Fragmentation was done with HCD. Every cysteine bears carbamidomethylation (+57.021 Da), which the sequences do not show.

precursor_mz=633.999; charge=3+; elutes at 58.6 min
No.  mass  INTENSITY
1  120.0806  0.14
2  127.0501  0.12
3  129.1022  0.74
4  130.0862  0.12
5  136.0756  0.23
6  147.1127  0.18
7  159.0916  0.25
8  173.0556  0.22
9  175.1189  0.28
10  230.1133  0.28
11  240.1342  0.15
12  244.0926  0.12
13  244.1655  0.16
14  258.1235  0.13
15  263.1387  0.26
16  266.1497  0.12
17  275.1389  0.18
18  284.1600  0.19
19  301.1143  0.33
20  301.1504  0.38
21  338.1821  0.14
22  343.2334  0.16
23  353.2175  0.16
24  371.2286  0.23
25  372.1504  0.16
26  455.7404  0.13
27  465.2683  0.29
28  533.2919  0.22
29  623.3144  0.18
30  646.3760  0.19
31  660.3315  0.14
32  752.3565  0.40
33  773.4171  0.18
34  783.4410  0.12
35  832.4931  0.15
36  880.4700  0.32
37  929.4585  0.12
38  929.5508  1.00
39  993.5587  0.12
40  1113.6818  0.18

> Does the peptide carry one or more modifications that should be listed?
Nope.

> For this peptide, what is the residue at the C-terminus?
Lysine, symbol K.

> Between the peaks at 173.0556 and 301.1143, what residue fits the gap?
A gap of 128.0587 fits glutamine (Q), residue mass 128.0586.

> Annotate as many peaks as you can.
147.1127 (y1) | 533.2919 (y4) | 646.3760 (y5) | 465.2683 (y8++) | 173.0556 (b2) | 301.1143 (b3) | 372.1504 (b4) | 129.1022 (y1-H2O) | 130.0862 (y1-NH3) | 266.1497 (int(PSV-H2O)) | 284.1600 (int(PSV)) | 301.1504 (int(TQA)) | 353.2175 (int(IKE-H2O)) | 371.2286 (int(IKE)) | 159.0916 (Imm-W)

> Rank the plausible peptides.
GDQAWTQALPSVIKEEK
Posterior probability: 99%